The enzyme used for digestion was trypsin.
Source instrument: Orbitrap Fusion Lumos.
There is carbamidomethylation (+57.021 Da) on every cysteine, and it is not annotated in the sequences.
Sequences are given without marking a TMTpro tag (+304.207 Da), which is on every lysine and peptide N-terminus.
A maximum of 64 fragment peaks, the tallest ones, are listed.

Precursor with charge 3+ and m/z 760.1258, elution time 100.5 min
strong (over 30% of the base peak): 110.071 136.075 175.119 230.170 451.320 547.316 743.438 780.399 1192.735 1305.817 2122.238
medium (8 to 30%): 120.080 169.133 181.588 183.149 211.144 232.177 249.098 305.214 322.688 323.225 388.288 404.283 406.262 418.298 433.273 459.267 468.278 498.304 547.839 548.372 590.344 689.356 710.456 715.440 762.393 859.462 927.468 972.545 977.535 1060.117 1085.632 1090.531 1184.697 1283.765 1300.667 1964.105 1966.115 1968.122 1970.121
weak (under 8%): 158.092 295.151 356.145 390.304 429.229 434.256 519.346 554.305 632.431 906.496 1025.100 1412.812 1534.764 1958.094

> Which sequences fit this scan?
EKEVVLLVATEGQVR, probability 99%

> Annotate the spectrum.
| m/z | ion |
|---|---|
| 158.09 | y1-NH3 |
| 175.12 | y1 |
| 305.21 | cleaved tag |
| 406.26 | a1 |
| 434.26 | b1 |
| 459.27 | y4 |
| 498.30 | b3(2+) |
| 547.84 | b4(2+) |
| 689.36 | y6 |
| 710.46 | b7(2+) |
| 859.46 | y8 |
| 972.55 | y9 |
| 1085.63 | y10 |
| 1184.70 | y11 |
| 1283.77 | y12 |
| 1412.81 | y13 |
Probably mixed in: QNPVYAPLYFPEELHR (3+, m/z 759.74): b2 547.32, y4 554.31, b4 743.44, y6 780.40, b5 906.50, y7 927.47, b6 977.54, y8 1090.53, y10 1300.67, y12 1534.76